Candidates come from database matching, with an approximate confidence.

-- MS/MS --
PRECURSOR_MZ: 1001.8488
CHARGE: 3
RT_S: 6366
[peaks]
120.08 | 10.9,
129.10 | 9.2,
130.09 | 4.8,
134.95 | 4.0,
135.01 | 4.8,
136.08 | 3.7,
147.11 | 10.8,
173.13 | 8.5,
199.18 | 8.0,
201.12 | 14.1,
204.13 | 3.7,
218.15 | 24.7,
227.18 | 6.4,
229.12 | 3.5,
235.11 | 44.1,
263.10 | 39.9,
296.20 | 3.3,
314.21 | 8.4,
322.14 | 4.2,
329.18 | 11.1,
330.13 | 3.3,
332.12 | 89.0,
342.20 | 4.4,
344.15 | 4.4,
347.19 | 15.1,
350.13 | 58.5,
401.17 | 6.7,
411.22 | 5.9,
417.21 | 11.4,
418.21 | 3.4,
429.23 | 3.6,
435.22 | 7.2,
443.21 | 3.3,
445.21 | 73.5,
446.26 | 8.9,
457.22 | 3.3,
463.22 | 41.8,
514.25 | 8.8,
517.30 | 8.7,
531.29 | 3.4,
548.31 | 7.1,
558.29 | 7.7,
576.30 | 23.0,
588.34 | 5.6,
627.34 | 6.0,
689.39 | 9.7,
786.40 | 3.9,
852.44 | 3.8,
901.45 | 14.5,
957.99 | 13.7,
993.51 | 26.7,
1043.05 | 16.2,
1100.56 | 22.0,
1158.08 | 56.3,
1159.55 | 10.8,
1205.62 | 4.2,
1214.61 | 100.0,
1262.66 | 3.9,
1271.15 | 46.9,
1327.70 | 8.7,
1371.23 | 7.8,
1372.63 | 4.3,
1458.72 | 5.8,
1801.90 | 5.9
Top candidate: DFSLILDDVAITELSFSREYTAAVEAK (prob. 0.99)
Chemical formula: C135H211N31O46 | Precursor error: +4.0 ppm | Explained intensity: 92% | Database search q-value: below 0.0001 | Source protein: Prohibitin-2 (Phb2, O35129) | Protein's organism: Mus musculus | Order not fixed by the main ion series: D1-F2, T12-E13, S15-E19
Fragment ions:
* 120.08 = F immonium
* 129.10 = y(1)-H2O
* 130.09 = y(1)-NH3
* 136.08 = Y immonium
* 147.11 = y(1)
* 199.18 = LI-CO internal
* 201.12 = y(2)-NH3
* 218.15 = y(2)
* 227.18 = LI internal
* 229.12 = LD internal
* 235.11 = a(2)
* 263.10 = b(2)
* 296.20 = SLI-H2O internal
* 314.21 = SLI internal
* 322.14 = a(3)
* 329.18 = y(3)-H2O
* 330.13 = DDV internal
* 332.12 = b(3)-H2O
* 342.20 = ILD internal
* 344.15 = LDD internal
* 347.19 = y(3)
* 350.13 = b(3)
* 401.17 = DDVA internal
* 418.21 = y(8)-NH3++
* 429.23 = y(4)-NH3
* 435.22 = a(4)
* 443.21 = LDDV internal
* 445.21 = b(4)-H2O
* 446.26 = y(4)
* 463.22 = b(4)
* 517.30 = y(5)
* 548.31 = a(5)
* 558.29 = b(5)-H2O
* 576.30 = b(5)
* 588.34 = y(6)
* 689.39 = b(6)
* 786.40 = y(14)++
* 852.44 = y(8)
* 901.45 = y(16)++
* 957.99 = y(17)++
* 993.51 = y(18)++
* 1043.05 = y(19)++
* 1100.56 = y(20)++
* 1158.08 = b(20)++
* 1205.62 = y(22)-H2O++
* 1214.61 = y(22)++
* 1271.15 = y(23)++
* 1327.70 = y(24)++
* 1371.23 = y(25)++
* 1458.72 = y(13)
* 1801.90 = y(16)

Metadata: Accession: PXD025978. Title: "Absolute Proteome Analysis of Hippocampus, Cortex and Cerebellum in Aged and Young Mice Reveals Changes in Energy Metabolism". Source species: Mus musculus. Proteolysis: trypsin. Tandem mass spectra were obtained on Q Exactive HF by means of HCD fragmentation.